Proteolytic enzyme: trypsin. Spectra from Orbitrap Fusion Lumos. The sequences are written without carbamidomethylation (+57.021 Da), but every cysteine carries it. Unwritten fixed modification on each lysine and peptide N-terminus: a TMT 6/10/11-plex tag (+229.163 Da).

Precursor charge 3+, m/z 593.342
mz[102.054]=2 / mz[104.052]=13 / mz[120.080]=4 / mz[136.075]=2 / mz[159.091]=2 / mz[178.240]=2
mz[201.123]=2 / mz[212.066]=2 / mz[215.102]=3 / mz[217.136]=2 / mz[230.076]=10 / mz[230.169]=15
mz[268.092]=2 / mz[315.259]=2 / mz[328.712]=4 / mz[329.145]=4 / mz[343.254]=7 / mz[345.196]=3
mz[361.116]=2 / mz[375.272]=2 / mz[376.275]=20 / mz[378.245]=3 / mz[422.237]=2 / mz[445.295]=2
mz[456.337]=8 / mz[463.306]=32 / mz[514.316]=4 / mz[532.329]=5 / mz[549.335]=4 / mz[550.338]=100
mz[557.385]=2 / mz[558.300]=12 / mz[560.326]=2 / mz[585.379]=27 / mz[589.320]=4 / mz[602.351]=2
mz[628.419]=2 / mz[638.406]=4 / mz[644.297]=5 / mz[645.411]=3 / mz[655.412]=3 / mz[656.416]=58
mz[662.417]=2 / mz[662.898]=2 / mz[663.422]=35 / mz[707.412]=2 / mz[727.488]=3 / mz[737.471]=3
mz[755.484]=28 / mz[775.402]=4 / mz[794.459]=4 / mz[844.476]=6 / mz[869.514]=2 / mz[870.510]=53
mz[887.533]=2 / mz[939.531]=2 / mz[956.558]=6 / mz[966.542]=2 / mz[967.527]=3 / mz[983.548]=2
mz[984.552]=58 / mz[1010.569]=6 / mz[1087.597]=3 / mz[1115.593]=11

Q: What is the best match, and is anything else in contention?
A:
* LIEAVDNMLSSK: 99%

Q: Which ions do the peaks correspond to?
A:
imm(E): 102.054
imm(M): 104.052
int(LS): 201.123
int(VD): 215.102
int(DN): 230.076
tag ion: 230.169
a1: 315.259
int(VDN): 329.145
b1: 343.254
int(DNM): 361.116
y1: 376.275
y2-18: 445.295
b2: 456.337
y2: 463.306
y3-18: 532.329
y3: 550.338
a3: 557.385
b3: 585.379
a4: 628.419
b4-18: 638.406
y4-18: 645.411
b4: 656.416
y4: 663.422
a5: 727.488
b5-18: 737.471
b5: 755.484
y5: 794.459
b6: 870.510
a7: 956.558
b7-18: 966.542
b7-17: 967.527
b7: 984.552
a8: 1087.597
b8: 1115.593